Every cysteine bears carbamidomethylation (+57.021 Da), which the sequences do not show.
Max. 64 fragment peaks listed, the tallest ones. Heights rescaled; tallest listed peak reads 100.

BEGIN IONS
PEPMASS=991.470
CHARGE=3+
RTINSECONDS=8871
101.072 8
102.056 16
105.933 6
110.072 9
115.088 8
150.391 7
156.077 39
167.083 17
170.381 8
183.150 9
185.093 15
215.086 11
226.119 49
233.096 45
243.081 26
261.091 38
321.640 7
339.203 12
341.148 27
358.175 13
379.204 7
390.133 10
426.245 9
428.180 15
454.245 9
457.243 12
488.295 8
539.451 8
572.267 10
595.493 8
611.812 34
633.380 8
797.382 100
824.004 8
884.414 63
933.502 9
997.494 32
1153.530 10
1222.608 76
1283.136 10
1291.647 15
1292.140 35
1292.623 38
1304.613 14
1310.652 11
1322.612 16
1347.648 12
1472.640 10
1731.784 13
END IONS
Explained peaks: 156.077 y1 +H; 358.175 y3 +TT; 457.243 y4 +V; 572.267 y5 +D; 797.382 y7 +PQ; 884.414 y8 +S; 997.494 y9 +L; 1222.608 y11 +PQ; 611.812 y11(2+); 1291.647 y23(2+); 261.091 b2 +EM; 390.133 b3 +E; 1322.612 b11; 1292.623 y12-17; 1283.136 y23-17(2+); 1347.648 y24-17(2+); 243.081 b2-18; 1304.613 b11-18; 1731.784 b15-18; 102.056 a1; 233.096 a2; 167.083 SP-18 internal; 185.093 SP internal; 226.119 QP internal; 339.203 PQL internal; 341.148 PNE internal; 428.180 PNES internal; 454.245 PLGW internal; 101.072 imm Q; 110.072 imm H; 1292.140 y23(2+) 13C
Sequence: EMEPLGWIHTQPNESPQLSPQDVTTH at M+1 [fair, 75%] / EMEPLGWIHTQPN(+0.98)ESPQLSPQDVTTH [speculative, 15%]
Protein: Pre-mRNA-processing-splicing factor 8 (PRPF8, Q6P2Q9) | Residues: 2171-2196 | Species: Homo sapiens

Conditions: Taxonomy: Homo sapiens. Sample conditions: strain: HMEC; material: cell line. Ion dissociation was performed by HCD.